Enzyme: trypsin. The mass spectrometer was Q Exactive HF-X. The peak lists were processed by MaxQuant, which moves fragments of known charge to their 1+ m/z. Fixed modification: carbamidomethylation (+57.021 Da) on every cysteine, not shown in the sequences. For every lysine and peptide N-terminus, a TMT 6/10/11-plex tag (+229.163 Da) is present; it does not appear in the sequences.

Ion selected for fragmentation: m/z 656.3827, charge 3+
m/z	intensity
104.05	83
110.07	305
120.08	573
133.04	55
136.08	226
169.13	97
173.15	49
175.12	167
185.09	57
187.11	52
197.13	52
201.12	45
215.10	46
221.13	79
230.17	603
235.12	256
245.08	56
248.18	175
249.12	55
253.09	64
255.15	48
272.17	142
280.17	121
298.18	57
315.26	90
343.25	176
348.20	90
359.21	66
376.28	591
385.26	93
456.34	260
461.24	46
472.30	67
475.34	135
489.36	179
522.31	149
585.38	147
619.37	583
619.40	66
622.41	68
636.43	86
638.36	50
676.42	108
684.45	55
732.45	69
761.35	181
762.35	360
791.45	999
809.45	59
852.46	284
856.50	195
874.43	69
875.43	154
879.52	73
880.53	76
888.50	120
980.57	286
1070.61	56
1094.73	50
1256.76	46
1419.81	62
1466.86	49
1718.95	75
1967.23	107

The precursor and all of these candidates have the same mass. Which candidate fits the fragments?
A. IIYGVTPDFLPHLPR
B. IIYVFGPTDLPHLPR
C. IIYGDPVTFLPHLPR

C, sequence IIYGDPVTFLPHLPR.

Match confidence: 0.99
Peak labels:
| m/z | ion |
|---|---|
| 110.07 | immonium H |
| 120.08 | immonium F |
| 136.08 | immonium Y |
| 169.13 | internal PV-CO |
| 175.12 | y1 |
| 197.13 | internal PV |
| 201.12 | internal VT |
| 221.13 | internal TF-CO |
| 230.17 | whole tag |
| 235.12 | internal PH |
| 249.12 | internal TF |
| 255.15 | y2-NH3 |
| 272.17 | y2 |
| 280.17 | internal PVT-H2O |
| 298.18 | internal PVT |
| 315.26 | a1 |
| 343.25 | b1 |
| 348.20 | internal LPH |
| 385.26 | y3 |
| 456.34 | b2 |
| 522.31 | y4 |
| 619.37 | y5 |
| 619.40 | b3 |
| 676.42 | b4 |
| 732.45 | y6 |
| 791.45 | b5 |
| 879.52 | y7 |
| 880.53 | y7 iso1 |
| 888.50 | b6 |
| 980.57 | y8 |
| 1070.61 | b8-H2O |